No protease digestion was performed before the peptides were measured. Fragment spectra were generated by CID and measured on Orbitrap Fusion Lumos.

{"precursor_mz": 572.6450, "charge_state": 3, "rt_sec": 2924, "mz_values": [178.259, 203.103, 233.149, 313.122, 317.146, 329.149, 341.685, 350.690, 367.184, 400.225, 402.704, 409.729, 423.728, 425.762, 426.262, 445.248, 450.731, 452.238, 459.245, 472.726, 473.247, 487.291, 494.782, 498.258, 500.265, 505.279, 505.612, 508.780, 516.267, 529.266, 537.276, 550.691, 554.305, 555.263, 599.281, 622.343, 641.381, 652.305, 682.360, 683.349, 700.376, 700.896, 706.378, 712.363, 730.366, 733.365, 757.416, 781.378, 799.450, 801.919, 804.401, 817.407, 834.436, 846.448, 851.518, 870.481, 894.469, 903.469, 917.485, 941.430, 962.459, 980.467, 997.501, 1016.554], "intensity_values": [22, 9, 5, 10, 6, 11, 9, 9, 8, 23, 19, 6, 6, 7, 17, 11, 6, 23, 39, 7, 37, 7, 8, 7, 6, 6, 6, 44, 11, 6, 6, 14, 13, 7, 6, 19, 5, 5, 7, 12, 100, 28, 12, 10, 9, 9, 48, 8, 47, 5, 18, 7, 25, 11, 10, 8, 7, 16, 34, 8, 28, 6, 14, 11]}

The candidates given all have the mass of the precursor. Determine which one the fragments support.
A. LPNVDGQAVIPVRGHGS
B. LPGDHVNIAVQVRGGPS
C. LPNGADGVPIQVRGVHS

Answer: B

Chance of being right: 99%
Fragment annotation: 203.103 y2, 317.146 y4, 341.685 y7-H2O²⁺, 350.690 y7²⁺, 367.184 b7²⁺, 400.225 y8²⁺, 423.728 b8²⁺, 450.731 b9-NH3²⁺, 459.245 b9²⁺, 473.247 y5, 500.265 b10-NH3²⁺, 508.780 b10²⁺, 554.305 y6-H2O, 622.343 b12²⁺, 682.360 y7-H2O, 683.349 y7-NH3, 700.376 y7, 733.365 b7, 757.416 b15²⁺, 799.450 y8, 801.919 y16²⁺, 846.448 b8, 870.481 y9, 917.485 b9, 1016.554 b10